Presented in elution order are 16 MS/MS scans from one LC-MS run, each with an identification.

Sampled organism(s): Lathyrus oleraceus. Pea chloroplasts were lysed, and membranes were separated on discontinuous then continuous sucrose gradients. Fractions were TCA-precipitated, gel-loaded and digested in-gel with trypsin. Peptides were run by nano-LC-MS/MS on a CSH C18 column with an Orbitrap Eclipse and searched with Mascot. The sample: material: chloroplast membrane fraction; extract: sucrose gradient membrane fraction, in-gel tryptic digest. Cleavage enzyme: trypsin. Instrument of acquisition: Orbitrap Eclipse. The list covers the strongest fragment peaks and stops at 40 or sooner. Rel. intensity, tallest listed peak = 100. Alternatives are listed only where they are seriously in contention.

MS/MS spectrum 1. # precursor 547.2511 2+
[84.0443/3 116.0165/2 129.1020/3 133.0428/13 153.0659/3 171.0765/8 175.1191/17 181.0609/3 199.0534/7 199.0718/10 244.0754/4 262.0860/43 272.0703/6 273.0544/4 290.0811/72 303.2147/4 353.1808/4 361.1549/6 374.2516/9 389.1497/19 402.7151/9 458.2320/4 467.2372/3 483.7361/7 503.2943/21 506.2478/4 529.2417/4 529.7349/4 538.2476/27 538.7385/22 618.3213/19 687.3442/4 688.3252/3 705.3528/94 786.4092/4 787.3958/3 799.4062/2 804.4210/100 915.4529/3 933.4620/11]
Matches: {"C[Carbamidomethyl]EVSDEAKR": "99%"}
Mods: carbamidomethylation on C1
Calculated monoisotopic mass: 1092.4870 Da
Precursor error: +0.6 ppm
Cleavages seen: 8 of 8
Fragment matches:
immonium E-H2O	84.04
a1	133.04
y1	175.12
a2	262.09
b2-H2O	272.07
b2	290.08
y2	303.21
y6++	353.18
a3	361.15
y3	374.25
b3	389.15
y7++	402.72
y8-H2O++	458.23
y8++	467.24
y4	503.29
precursor-H2O++	538.25
precursor-NH3++	538.74
y5	618.32
y6-H2O	687.34
y6-NH3	688.33
y6	705.35
y7-H2O	786.41
y7-NH3	787.40
y7	804.42
y8-H2O	915.45
y8	933.46

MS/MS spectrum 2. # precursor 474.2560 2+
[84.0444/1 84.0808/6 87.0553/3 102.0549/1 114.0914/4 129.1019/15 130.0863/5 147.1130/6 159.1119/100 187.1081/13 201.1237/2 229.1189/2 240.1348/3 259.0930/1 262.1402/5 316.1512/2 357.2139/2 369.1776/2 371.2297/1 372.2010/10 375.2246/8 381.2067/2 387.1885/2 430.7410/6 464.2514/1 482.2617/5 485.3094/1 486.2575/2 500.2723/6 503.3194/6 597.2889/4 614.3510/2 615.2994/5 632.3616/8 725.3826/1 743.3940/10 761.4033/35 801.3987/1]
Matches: {"SVEEKLDK": "99%"}
Mods: none
Calculated monoisotopic mass: 946.4971 Da
Precursor error: +0.3 ppm
Cleavages seen: 7 of 7
Fragment matches:
immonium E-H2O	84.04
immonium K-NH3	84.08
immonium E	102.05
y1-H2O	129.10
y1-NH3	130.09
y1	147.11
a2	159.11
b2	187.11
internal VE-CO	201.12
internal VE	229.12
internal EE	259.09
y2	262.14
b3	316.15
y3-H2O	357.21
internal EEK-H2O	369.18
internal EKL	371.23
y6-H2O++	372.20
y3	375.22
y6++	381.21
internal EEK	387.19
y7++	430.74
y4-H2O	485.31
internal VEEK	486.26
internal EEKL	500.27
y4	503.32
y5-H2O	614.35
y5	632.36
y6-H2O	743.39
y6	761.40
b7	801.40

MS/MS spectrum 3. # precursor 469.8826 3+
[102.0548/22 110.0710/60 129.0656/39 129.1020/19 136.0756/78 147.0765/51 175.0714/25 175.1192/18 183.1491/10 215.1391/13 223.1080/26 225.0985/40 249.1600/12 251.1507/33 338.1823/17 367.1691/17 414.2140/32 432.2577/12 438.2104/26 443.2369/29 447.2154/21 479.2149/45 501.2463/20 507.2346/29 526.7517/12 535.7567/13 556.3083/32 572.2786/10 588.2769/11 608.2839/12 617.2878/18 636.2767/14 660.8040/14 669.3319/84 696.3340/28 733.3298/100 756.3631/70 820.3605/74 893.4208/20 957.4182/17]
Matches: {"SSYLHSPEGM[Oxidation]QR": "99%"}
Mods: oxidation on M10
Calculated monoisotopic mass: 1406.6249 Da
Precursor error: +0.8 ppm
Cleavages seen: 9 of 11
Fragment matches:
immonium E	102.05
immonium H	110.07
immonium Y	136.08
a2	147.08
b2	175.07
y1	175.12
internal HS	225.10
internal LH	251.15
internal LHS	338.18
y6++	367.17
internal YLH	414.21
y4-CH4SO	443.24
y8-CH4SO++	447.22
y8++	479.21
internal SYLH	501.25
y4	507.23
y9-H2O++	526.75
y9++	535.76
y5-CH4SO	572.28
b5	588.28
y10-H2O++	608.28
y10++	617.29
y5	636.28
y11++	660.80
y6-CH4SO	669.33
y6	733.33
y7-CH4SO	756.36
y7	820.36
y8-CH4SO	893.42
y8	957.42

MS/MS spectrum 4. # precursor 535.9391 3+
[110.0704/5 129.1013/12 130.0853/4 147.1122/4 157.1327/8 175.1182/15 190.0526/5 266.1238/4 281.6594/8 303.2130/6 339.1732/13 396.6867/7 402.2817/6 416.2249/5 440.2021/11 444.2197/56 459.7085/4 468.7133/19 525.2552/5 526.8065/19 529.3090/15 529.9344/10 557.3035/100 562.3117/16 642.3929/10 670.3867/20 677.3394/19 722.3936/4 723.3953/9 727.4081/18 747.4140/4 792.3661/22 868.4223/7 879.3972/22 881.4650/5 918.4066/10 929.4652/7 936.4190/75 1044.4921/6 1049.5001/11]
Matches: {"RASELLGSDDC[Carbamidomethyl]VKR": "99%"}
Mods: carbamidomethylation on C11
Calculated monoisotopic mass: 1604.7941 Da
Precursor error: +0.9 ppm
Cleavages seen: 10 of 13
Fragment matches:
y1	175.12
y4++	281.66
y2	303.21
y5++	339.17
y6++	396.69
y3	402.28
a4	416.22
y7++	440.20
b4	444.22
y8-H2O++	459.71
y8++	468.71
y9++	525.26
a5	529.31
precursor-H2O+++	529.93
b5	557.30
y4	562.31
a6	642.39
b6	670.39
y5	677.34
b7	727.41
y6	792.37
y7	879.40
y8-H2O	918.41
b9	929.47
y8	936.42
b10	1044.49
y9	1049.50

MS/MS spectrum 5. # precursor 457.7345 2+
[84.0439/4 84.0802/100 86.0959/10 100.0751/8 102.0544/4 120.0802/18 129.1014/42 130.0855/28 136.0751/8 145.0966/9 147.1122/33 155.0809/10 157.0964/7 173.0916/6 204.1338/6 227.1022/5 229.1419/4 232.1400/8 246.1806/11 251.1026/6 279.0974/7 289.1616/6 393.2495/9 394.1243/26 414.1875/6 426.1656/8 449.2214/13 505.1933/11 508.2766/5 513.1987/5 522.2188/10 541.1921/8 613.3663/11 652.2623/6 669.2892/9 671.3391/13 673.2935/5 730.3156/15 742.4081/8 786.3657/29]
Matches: {"KDYDFVK": "99%"}
Mods: none
Calculated monoisotopic mass: 913.4545 Da
Precursor error: -0.1 ppm
Cleavages seen: 6 of 6
Fragment matches:
immonium K-NH3	84.08
immonium F	120.08
y1-H2O	129.10
y1-NH3	130.09
immonium Y	136.08
y1	147.11
b2-NH3	227.10
y2	246.18
y3	393.25
internal DYD	394.12
internal YDF	426.17
precursor-NH3++	449.22
b4-NH3	505.19
y4	508.28
b4	522.22
internal DYDF	541.19
b5-NH3	652.26
b5	669.29
y5	671.34
y6	786.37

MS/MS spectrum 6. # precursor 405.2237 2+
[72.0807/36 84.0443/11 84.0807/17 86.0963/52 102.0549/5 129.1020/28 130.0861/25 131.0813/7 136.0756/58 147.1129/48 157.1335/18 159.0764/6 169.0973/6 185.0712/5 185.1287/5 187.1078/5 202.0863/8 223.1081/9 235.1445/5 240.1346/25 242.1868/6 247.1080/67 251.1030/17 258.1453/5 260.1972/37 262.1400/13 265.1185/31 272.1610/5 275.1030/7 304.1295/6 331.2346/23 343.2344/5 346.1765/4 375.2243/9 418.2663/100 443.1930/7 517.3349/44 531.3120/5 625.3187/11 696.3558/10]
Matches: {"EYVSALK": "99%"}
Mods: none
Calculated monoisotopic mass: 808.4331 Da
Precursor error: -0.3 ppm
Cleavages seen: 5 of 6
Fragment matches:
immonium V	72.08
immonium E-H2O	84.04
immonium K-NH3	84.08
immonium L/I	86.10
a1	102.05
y1-H2O	129.10
y1-NH3	130.09
internal SA-CO	131.08
immonium Y	136.08
y1	147.11
internal AL-CO	157.13
internal SA	159.08
internal VS-H2O	169.10
internal AL	185.13
internal VS	187.11
internal VSA-H2O	240.13
y2-H2O	242.19
internal VSA	258.15
y2	260.20
a2	265.12
internal SAL	272.16
b2-H2O	275.10
y3	331.23
y4	418.27
y5	517.33

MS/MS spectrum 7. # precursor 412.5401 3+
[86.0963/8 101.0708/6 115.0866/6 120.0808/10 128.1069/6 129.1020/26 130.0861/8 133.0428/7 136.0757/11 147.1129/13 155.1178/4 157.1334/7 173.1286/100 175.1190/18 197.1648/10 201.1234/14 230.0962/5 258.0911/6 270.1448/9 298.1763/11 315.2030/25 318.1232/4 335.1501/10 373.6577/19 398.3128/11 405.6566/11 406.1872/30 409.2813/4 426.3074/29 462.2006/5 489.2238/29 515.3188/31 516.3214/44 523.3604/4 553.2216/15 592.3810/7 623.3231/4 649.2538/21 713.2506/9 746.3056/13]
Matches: {"KIALPC[Carbamidomethyl]M[Oxidation]AC[Carbamidomethyl]R": "99%"}
Mods: carbamidomethylation on C6, oxidation on M7 and carbamidomethylation on C9
Calculated monoisotopic mass: 1234.5985 Da
Precursor error: +0.0 ppm
Cleavages seen: 7 of 9
Fragment matches:
immonium L/I	86.10
immonium C(cam)	133.04
y1	175.12
y2-NH3	318.12
y2	335.15
y6-CH4SO++	373.66
a4	398.31
y6++	405.66
y3	406.19
b4-NH3	409.28
b4	426.31
y7++	462.20
y4-CH4SO	489.22
b5	523.36
y4	553.22
y5-CH4SO	649.25
y5	713.25
y6-CH4SO	746.31

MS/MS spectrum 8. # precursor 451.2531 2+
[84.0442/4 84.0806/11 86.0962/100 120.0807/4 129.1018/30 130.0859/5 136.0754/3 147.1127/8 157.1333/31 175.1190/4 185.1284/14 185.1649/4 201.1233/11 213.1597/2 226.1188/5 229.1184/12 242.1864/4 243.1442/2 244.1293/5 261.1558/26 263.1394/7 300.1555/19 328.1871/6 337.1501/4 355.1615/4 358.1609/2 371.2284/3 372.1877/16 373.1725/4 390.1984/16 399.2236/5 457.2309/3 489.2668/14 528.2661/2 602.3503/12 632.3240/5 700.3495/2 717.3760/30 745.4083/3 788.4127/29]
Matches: {"IADLVENK": "99%"}
Mods: none
Calculated monoisotopic mass: 900.4916 Da
Precursor error: +0.0 ppm
Cleavages seen: 7 of 7
Fragment matches:
immonium E-H2O	84.04
immonium K-NH3	84.08
immonium L/I	86.10
y1-H2O	129.10
y1-NH3	130.09
y1	147.11
a2	157.13
b2	185.13
internal LV-CO	185.16
internal DL-CO	201.12
internal LV	213.16
internal DL	229.12
y2-H2O	243.14
y2-NH3	244.13
y2	261.16
b3	300.16
internal DLV	328.19
y3-H2O	372.19
y3-NH3	373.17
y3	390.20
internal ADLV	399.22
internal DLVE	457.23
y4	489.27
y5	602.35
y6-NH3	700.35
y6	717.38
y7	788.41

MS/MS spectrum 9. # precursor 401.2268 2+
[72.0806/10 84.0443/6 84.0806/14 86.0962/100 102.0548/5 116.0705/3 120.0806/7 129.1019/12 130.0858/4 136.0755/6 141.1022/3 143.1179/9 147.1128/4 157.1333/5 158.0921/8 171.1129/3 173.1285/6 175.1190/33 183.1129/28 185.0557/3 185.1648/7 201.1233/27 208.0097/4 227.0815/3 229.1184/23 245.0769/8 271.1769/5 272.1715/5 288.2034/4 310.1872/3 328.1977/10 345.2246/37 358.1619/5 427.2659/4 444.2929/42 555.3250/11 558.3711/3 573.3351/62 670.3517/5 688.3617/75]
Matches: {"LDEVGIR": "99%"}
Mods: none
Calculated monoisotopic mass: 800.4392 Da
Precursor error: -0.2 ppm
Cleavages seen: 6 of 6
Fragment matches:
immonium V	72.08
immonium E-H2O	84.04
immonium L/I	86.10
immonium E	102.05
internal GI-CO	143.12
y1-NH3	158.09
internal GI	171.11
y1	175.12
a2	201.12
b2	229.12
internal DE	245.08
y2-NH3	271.18
y2	288.20
y3-NH3	328.20
y3	345.22
b3	358.16
y4-NH3	427.27
y4	444.29
y5-H2O	555.33
y5	573.34
y6-H2O	670.35
y6	688.36

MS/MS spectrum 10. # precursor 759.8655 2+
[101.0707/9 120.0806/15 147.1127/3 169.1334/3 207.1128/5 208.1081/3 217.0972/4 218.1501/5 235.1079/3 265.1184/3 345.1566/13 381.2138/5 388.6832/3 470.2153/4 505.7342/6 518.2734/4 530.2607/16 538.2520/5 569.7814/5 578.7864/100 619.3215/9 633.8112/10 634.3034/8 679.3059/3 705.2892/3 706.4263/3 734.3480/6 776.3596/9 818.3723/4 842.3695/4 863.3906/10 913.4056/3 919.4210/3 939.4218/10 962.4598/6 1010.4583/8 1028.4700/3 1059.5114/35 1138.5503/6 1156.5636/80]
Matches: {"FSQPPVEDTHYAK": "99%"}
Mods: none
Calculated monoisotopic mass: 1517.7151 Da
Precursor error: +0.9 ppm
Cleavages seen: 11 of 12
Fragment matches:
immonium Q	101.07
immonium F	120.08
y1	147.11
a2	207.11
b2-H2O	217.10
y2	218.15
b2	235.11
b3-H2O	345.16
y3	381.21
y4	518.27
y9++	530.26
internal PPVED	538.25
y10-H2O++	569.78
y10++	578.79
y5	619.32
y11-H2O++	633.81
y11-NH3++	634.30
internal PVEDTH	679.31
y6	734.35
y7	863.39
y8	962.46
y9	1059.51
y10-H2O	1138.55
y10	1156.56

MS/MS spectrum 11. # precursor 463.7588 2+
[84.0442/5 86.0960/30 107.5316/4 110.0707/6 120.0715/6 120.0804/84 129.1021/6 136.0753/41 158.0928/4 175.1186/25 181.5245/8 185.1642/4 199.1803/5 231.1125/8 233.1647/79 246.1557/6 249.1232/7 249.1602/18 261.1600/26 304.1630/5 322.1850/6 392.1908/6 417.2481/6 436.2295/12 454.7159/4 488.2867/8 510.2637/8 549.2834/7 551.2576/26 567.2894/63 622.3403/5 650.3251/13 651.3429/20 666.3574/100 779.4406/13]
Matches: {"FLVGTYAR": "99%"}
Mods: none
Calculated monoisotopic mass: 925.5022 Da
Precursor error: +1.0 ppm
Cleavages seen: 6 of 7
Fragment matches:
immonium L/I	86.10
immonium F	120.08
immonium Y	136.08
y1-NH3	158.09
y1	175.12
a2	233.16
y2	246.16
b2	261.16
y3-NH3	392.19
b4	417.25
y4	510.26
y5-H2O	549.28
y5	567.29
y6	666.36
y7	779.44

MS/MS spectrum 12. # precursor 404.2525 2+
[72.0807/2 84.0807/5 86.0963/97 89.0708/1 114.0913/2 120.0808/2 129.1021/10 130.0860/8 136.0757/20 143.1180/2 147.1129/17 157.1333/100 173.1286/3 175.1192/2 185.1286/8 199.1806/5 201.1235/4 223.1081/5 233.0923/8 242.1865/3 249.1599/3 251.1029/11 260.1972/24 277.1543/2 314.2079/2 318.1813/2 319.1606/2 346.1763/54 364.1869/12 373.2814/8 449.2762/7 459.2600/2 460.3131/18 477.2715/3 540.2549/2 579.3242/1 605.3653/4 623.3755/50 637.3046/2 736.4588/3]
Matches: {"AIYSLIK": "99%"}
Mods: none
Calculated monoisotopic mass: 806.4902 Da
Precursor error: +0.3 ppm
Cleavages seen: 6 of 6
Fragment matches:
immonium K-NH3	84.08
immonium L/I	86.10
y1-H2O	129.10
y1-NH3	130.09
immonium Y	136.08
y1	147.11
a2	157.13
internal SL-CO	173.13
b2	185.13
internal SL	201.12
internal YS-CO	223.11
internal YS-H2O	233.09
y2-H2O	242.19
internal IY-CO	249.16
internal YS	251.10
y2	260.20
internal IY	277.15
internal SLI	314.21
internal IYS-H2O	346.18
internal IYS	364.19
y3	373.28
y4	460.31
internal IYSL	477.27
y5-H2O	605.37
y5	623.38
y6	736.46

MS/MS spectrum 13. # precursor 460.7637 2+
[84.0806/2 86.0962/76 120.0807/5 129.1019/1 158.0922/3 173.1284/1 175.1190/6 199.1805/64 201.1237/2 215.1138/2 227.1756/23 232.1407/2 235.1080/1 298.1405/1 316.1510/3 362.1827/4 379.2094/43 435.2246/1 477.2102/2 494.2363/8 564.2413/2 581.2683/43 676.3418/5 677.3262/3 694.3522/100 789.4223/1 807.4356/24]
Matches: {"ILLSDFGR": "99%"}
Mods: none
Calculated monoisotopic mass: 919.5127 Da
Precursor error: +0.1 ppm
Cleavages seen: 7 of 7
Fragment matches:
immonium L/I	86.10
immonium F	120.08
y1-NH3	158.09
internal LS-CO	173.13
y1	175.12
a2	199.18
internal LS	201.12
y2-NH3	215.11
b2	227.18
y2	232.14
internal LSD-H2O	298.14
internal LSD	316.15
y3-NH3	362.18
y3	379.21
y4-NH3	477.21
y4	494.24
y5-NH3	564.24
y5	581.27
y6-H2O	676.34
y6-NH3	677.33
y6	694.35
y7-H2O	789.42
y7	807.44

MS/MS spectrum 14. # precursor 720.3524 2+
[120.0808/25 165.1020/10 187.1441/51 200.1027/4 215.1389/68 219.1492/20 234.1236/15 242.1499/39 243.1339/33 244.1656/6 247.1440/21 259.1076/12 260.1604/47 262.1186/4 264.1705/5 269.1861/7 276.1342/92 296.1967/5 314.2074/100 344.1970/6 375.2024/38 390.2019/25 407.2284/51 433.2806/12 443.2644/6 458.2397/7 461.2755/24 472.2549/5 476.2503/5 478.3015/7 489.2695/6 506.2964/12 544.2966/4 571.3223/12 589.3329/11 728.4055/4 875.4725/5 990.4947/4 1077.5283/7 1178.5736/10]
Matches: {"NFTSDFALNWPK": "90%"}
Mods: none
Calculated monoisotopic mass: 1438.6881 Da
Precursor error: +1.5 ppm
Cleavages seen: 7 of 11
Fragment matches:
immonium F	120.08
a2	234.12
y2	244.17
b2	262.12
y4	544.30
y6	728.41
y7	875.47
y8	990.49
y9	1077.53
y10	1178.57

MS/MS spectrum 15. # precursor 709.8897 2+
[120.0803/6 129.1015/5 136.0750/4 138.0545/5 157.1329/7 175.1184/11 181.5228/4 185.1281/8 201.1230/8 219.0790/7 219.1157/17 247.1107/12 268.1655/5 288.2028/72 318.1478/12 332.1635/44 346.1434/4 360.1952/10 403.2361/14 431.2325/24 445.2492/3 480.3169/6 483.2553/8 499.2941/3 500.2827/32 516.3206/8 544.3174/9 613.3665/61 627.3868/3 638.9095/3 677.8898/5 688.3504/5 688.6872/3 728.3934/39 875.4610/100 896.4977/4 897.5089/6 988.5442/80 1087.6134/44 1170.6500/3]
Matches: {"LAM[Oxidation]VLFDIPDIR": "99%"}
Mods: oxidation on M3
Calculated monoisotopic mass: 1417.7639 Da
Precursor error: +0.7 ppm
Cleavages seen: 9 of 11
Fragment matches:
immonium F	120.08
a2	157.13
y1	175.12
b2	185.13
internal AM[Oxidation]	219.08
internal M[Oxidation]V-CO	219.12
internal M[Oxidation]V	247.11
b3-CH4SO	268.17
y2	288.20
internal AM[Oxidation]V	318.15
b3	332.16
internal M[Oxidation]VL	360.20
a4	403.24
b4	431.23
b5-CH4SO	480.32
y4-NH3	483.26
y4	500.28
a5	516.32
b5	544.32
y5	613.37
b6-CH4SO	627.39
precursor-CH4SO++	677.89
y6	728.39
y7	875.46
y8	988.54
y9	1087.61
y10-CH4SO	1170.65

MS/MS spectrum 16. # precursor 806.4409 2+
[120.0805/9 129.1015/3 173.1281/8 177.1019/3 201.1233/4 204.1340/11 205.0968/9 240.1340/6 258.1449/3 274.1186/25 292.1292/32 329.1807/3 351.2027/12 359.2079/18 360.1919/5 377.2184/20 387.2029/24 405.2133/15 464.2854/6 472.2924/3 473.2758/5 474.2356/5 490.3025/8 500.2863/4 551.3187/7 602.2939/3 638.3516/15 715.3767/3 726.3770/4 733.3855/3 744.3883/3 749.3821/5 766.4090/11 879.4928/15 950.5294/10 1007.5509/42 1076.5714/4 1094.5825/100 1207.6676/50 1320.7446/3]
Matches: {"FGSIISGALQSSLFGK": "99%"}
Mods: none
Calculated monoisotopic mass: 1610.8668 Da
Precursor error: +0.3 ppm
Cleavages seen: 13 of 15
Fragment matches:
immonium F	120.08
y1-H2O	129.10
internal SI-CO	173.13
a2	177.10
internal SI	201.12
y2	204.13
b2	205.10
internal GSI-H2O	240.13
internal GSI	258.14
b3-H2O	274.12
b3	292.13
internal LQS	329.18
y3	351.20
a4	377.22
b4-H2O	387.20
b4	405.21
y4	464.29
b5-H2O	500.29
y5	551.32
y6	638.35
b8-H2O	715.38
b8	733.39
y7-NH3	749.38
y7	766.41
y8	879.49
y9	950.53
y10	1007.55
y11-H2O	1076.57
y11	1094.58
y12	1207.67
y13	1320.74